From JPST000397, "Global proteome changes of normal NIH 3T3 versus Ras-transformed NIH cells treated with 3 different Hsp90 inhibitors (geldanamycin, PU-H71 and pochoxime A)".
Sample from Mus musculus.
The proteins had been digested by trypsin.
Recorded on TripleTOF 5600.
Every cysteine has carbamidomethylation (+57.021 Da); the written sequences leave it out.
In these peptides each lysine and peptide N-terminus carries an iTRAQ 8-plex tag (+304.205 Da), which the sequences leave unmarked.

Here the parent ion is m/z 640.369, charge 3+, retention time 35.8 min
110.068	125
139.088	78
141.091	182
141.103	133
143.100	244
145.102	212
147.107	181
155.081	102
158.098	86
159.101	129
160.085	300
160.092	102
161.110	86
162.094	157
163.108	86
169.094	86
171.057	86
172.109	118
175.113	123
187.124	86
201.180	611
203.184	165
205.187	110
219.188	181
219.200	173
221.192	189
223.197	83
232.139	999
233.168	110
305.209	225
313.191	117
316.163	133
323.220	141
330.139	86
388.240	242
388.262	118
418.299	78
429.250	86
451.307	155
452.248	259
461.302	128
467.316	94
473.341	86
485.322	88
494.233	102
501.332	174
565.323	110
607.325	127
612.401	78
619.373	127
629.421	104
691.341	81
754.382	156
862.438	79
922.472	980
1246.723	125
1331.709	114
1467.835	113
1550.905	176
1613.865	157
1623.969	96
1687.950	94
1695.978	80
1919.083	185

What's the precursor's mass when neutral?
The value is 1918.085 Da, the product of (m/z − 1.00728) and 3.

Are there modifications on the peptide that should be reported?
Yes, the peptide bears oxidation on M1.

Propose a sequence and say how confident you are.
M[+15.9949]LKPAFIFDGR
Confidence: very strong, 99%

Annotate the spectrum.
y2 (232.139), y4 (494.233), y5 (607.325), y6 (754.382), y8 (922.472), y10 (1467.835), b1 (452.248), b2 (565.323), b9 (1687.950), y3-NH3 (330.139), b2-CH4SO (501.332), b9-CH4SO (1623.969), prec (1919.083), int PAF (316.163), int PAFI (429.250), int PAFIFD (691.341), intact tag (305.209)